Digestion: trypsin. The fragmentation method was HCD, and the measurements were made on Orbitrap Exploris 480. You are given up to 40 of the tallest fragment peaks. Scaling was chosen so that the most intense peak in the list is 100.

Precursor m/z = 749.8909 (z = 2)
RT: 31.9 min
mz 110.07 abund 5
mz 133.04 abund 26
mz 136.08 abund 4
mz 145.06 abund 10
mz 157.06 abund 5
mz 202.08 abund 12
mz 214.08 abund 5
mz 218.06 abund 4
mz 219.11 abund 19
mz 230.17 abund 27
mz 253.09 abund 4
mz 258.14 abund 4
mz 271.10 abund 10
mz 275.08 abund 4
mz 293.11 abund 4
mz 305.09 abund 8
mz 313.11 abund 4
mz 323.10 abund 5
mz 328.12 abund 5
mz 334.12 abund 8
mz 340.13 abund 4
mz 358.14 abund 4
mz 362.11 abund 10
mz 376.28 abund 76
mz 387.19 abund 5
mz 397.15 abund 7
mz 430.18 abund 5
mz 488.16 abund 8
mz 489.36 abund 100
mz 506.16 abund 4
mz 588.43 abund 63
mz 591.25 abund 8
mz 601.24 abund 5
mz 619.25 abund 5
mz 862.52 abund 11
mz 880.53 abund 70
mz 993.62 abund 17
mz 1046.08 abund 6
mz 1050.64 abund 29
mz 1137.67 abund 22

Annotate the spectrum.
376.28 y1 +K[TMT6plex], 489.36 y2 +L, 588.43 y3 +V, 880.53 y5 +EY, 993.62 y6 +L, 1050.64 y7 +G, 1137.67 y8 +S, 145.06 b2 +SG, 202.08 b3 +G, 362.11 b4 +C[Carbamidomethyl], 506.16 b6 +SG, 619.25 b7 +L, 862.52 y5-18, 488.16 b6-18, 601.24 b7-18, 334.12 a4, 591.25 a7, 218.06 GC[Carbamidomethyl] internal, 258.14 SGL internal, 275.08 GGC[Carbamidomethyl] internal, 293.11 EY internal, 305.09 GC[Carbamidomethyl]S internal, 387.19 SGLE internal, 133.04 immonium C(cam), 136.08 immonium Y, 230.17 intact tag

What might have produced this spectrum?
{"SGGC[Carbamidomethyl]SGLEYVLK[TMT6plex]": 0.99}

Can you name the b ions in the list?
b2, b3, b4, b6 and b7.

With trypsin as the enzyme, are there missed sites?
Missed sites: 0.

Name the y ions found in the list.
y1, y2, y3, y5, y6, y7 and y8.